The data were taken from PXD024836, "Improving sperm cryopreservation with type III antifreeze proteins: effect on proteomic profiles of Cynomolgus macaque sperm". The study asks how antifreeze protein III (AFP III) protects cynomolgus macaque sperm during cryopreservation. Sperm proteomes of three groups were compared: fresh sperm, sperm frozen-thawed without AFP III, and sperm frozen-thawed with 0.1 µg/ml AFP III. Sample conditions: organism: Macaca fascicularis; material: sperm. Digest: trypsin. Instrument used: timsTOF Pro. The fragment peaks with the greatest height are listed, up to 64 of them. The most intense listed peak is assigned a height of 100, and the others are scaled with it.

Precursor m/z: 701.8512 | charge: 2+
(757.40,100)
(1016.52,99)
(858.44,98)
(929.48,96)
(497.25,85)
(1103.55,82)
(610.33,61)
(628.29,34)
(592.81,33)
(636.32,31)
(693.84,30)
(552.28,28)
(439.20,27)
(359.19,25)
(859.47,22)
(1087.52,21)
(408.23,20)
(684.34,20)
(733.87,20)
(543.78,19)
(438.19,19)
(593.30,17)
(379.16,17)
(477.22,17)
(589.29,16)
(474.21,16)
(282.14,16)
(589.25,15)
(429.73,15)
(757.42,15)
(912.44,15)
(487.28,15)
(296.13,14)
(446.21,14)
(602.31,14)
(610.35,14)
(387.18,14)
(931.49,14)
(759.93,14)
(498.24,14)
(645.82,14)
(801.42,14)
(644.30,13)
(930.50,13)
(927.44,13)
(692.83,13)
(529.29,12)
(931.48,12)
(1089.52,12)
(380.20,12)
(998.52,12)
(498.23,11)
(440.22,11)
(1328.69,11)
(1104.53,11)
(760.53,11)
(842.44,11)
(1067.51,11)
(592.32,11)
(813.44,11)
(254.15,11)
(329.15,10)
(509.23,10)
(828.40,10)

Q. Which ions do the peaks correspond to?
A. y7 at 757.40 | y10 at 1016.52 | y8 at 858.44 | y9 at 929.48 | y5 at 497.25 | y11 at 1103.55 | b7-H2O at 628.29 | y12-H2O^2+ at 592.81 | y13-H2O^2+ at 636.32 | y11^2+ at 552.28 | a4 at 359.19 | y11-NH3^2+ at 543.78 | y12-NH3^2+ at 593.30 | b5 at 474.21 | b3-H2O at 282.14 | y8^2+ at 429.73 | y9-NH3 at 912.44 | y6 at 610.35 | b4 at 387.18 | parent-H2O^2+ at 692.83 | y10-H2O at 998.52

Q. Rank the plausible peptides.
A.
1. (ac)-ASVSSATFLGHGAR [confident]

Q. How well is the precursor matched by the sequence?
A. Computed m/z 701.8573, giving -8.7 ppm error.

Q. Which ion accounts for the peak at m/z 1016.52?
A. You are looking at y10 at m/z 1016.52, which corresponds to the last 10 residues (SATFLGHGAR), charge 1+.